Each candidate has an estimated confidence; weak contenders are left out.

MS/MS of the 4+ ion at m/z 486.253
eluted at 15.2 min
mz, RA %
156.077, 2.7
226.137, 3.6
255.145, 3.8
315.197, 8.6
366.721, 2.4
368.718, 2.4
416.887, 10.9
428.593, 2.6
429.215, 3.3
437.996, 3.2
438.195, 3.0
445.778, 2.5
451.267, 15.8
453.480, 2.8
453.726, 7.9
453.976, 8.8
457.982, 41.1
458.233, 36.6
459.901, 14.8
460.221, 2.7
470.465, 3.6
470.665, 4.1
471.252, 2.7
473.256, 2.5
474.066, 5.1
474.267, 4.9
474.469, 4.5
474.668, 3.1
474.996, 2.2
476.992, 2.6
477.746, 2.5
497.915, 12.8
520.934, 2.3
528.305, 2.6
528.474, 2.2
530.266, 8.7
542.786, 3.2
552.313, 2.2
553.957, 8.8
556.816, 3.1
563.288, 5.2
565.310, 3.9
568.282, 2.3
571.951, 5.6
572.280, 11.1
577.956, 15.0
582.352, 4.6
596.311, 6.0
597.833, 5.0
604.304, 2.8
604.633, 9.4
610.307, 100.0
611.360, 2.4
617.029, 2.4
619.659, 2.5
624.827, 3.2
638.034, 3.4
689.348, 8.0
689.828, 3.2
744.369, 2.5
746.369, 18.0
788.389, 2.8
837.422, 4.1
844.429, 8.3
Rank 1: LPQKSHGRTQDENPVVH
Match confidence: 99%
Alternative assignments: -
Modified residues: none
Chemical formula: C82H132N28O27
Bond coverage: 8 of 16
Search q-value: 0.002
Protein: Myelin basic protein (MBP, P02686)
Protein positions: 206-222
Taxon: Homo sapiens
Measured neutral mass: 1940.983 Da
Order not fixed by the main ion series: Q3-D11
Peak identities: 156.08 -> y1, 255.15 -> y2, 451.27 -> y4, 226.14 -> y4^2, 565.31 -> y5, 577.96 -> y15^3, 610.31 -> y16^3, 457.98 -> y16^4, 624.83 -> b11^2, 416.89 -> b11^3, 689.35 -> b12^2, 459.90 -> b12^3, 746.37 -> b13^2, 497.92 -> b13^3, 530.27 -> b14^3, 844.43 -> b15^2, 563.29 -> b15^3, 596.31 -> b16^3, 460.22 -> y8-H2O^2, 458.23 -> y16^4 iso1

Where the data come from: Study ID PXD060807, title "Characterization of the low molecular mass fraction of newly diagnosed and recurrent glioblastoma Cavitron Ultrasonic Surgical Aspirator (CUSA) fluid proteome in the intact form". The sample is from Homo sapiens. Experimental condition: material: CUSA fluid from tumor core; clinical group: newly diagnosed glioblastoma; extract: <10 kDa filtrate, intact peptides (FASP); pooling: pooled across patients. Enzyme field: none; sample not digested. Data were collected on LTQ Orbitrap Elite.